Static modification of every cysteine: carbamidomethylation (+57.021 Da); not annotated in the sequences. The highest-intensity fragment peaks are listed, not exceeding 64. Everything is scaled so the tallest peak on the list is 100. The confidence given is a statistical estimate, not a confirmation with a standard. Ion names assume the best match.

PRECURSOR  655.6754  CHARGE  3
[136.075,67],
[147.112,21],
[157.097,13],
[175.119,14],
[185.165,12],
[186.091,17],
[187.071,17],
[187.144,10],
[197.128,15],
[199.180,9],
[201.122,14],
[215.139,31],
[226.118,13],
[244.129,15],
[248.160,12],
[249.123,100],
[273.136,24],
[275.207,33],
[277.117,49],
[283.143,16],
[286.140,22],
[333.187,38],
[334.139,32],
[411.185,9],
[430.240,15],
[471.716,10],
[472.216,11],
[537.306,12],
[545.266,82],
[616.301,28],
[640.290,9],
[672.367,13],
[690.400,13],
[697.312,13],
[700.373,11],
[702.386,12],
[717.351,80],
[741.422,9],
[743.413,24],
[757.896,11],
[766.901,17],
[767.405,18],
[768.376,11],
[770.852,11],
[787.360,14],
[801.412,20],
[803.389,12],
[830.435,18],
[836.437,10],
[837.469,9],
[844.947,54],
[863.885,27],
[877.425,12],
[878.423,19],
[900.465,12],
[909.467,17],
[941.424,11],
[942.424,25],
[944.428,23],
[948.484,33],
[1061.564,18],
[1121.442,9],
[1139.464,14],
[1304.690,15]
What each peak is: y1 +K (147.112), y2 +K (275.207), y4 +FD (537.306), y6 +TY (801.412), y7 +F (948.484), y8 +L (1061.564), y10 +DK (1304.690), y11²⁺ +V (702.386), y12²⁺ +E (766.901), y14²⁺ +GV (844.947), y15²⁺ +E (909.467), b2 +FE (277.117), b3 +G (334.139), y12-H2O²⁺ (757.896), y14-NH3²⁺ (836.437), y15-H2O²⁺ (900.465), a2 (249.123), internal EGV (286.140), imm(Y) (136.075), y12²⁺ isotope (767.405)
Suggested sequence: FEGVEVDKLFTYFDKK
Assignment confidence: 90%
Calculated monoisotopic mass: 1963.9931 Da | Backbone bonds with an ion: 12 of 15

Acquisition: The biological material was derived from Nasonia vitripennis. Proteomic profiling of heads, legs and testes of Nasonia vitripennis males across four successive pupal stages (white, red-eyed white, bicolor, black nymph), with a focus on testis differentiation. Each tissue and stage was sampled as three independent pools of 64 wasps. Digest: trypsin. The instrument in this experiment was Q Exactive HF.